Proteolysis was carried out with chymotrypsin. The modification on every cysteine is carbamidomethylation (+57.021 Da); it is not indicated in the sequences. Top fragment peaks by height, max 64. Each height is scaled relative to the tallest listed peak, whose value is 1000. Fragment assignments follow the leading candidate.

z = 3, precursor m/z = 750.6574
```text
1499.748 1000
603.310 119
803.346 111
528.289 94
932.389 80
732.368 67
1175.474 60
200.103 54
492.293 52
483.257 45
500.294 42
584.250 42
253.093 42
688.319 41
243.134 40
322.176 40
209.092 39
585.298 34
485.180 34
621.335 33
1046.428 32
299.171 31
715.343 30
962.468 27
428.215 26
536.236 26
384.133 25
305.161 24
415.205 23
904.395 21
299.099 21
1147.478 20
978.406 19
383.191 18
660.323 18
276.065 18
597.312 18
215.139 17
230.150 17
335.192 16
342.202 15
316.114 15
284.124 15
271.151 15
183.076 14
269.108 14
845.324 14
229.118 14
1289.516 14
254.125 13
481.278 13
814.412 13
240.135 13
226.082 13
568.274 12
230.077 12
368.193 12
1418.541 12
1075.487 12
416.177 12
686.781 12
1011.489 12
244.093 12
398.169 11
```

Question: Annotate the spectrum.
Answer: 483.257 y4+, 715.343 y6+ +TM, 814.412 y7+ +V, 1075.487 y9+ +NM[+15.9949], 271.151 b2+ +NR, 415.205 b4+ +SG, 528.289 b5+ +I, 688.319 b6+ +C, 803.346 b7+ +D, 932.389 b8+ +E, 1046.428 b9+ +N, 1175.474 b10+ +E, 1289.516 b11+ +N, 1011.489 y9-CH4SO+, 254.125 b2-NH3+, 1418.541 b12-H2O+, 500.294 a5+, 660.323 a6+, 904.395 a8+, 1147.478 a10+, 384.133 int(MHD), 485.180 int(TMHD)

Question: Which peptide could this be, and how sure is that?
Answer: NRSGICDENENM[+15.9949]VTMHDVL, probability 99%

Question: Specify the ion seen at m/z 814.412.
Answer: At m/z 814.412: y7+, corresponding to the last 7 residues (VTMHDVL), charge 1+.

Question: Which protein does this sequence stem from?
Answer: Putative H/ACA ribonucleoprotein complex subunit 4 (dkc-1, O17919), residues 237 to 255.

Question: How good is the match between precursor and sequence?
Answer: We calculate m/z 750.6576, so the error is -0.3 ppm.

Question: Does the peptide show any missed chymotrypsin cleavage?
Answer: Missed cleavages: none.